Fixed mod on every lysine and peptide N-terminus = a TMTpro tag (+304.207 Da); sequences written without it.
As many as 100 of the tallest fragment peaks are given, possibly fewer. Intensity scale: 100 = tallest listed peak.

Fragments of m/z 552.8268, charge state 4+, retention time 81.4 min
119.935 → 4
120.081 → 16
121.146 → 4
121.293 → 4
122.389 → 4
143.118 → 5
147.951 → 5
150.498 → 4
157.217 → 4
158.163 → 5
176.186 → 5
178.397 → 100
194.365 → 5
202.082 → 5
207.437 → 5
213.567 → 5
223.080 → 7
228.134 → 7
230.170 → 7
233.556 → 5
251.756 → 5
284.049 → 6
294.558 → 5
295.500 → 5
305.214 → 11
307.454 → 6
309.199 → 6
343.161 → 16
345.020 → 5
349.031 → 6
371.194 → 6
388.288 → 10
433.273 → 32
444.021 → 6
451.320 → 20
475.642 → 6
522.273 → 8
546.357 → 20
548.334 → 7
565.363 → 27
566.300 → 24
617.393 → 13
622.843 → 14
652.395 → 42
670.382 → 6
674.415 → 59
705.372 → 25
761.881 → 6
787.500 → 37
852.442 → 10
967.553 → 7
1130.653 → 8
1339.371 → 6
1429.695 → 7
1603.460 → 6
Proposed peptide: QLAGILNDLSNLSNK
Probability correct: 99%
Other contenders: none in contention
Modified residues: only the fixed ones; Molecular formula: C84[13C]14H168N22[15N]4O30; Calculated monoisotopic mass: 2207.2771 Da; Error: +0.5 ppm; Explained intensity: 40%; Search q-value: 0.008; Source protein: Ribosomal RNA-processing protein 12 (RRP12, Q12754)
Ions assigned: b4 = 674.415, y3 = 652.395, b5 = 787.500, b1 = 433.273, y2 = 565.363, y1 = 451.320, b2 = 546.357, LND internal = 343.161, b3 = 617.393, intact tag = 305.214

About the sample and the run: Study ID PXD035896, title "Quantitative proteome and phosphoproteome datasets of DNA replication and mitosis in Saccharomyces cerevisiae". The origin of the sample is Saccharomyces cerevisiae. The study profiles proteome and phosphoproteome changes during S-phase progression and mitotic arrest in budding yeast. Triplicate cultures were synchronized in G1 with alpha factor and released into fresh medium (harvested at 30 and 40 min, early and late S-phase) or into nocodazole (harvested at 90 min, mitotic arrest). Samples were multiplexed with TMT isobaric tags. Conditions of this sample: strain: W303; material: cells; genotype: wild type; medium: YEPD (yeast extract, peptone, glucose); method: TMT isobaric labelling. Protease for the digest: trypsin. Dissociation method: HCD.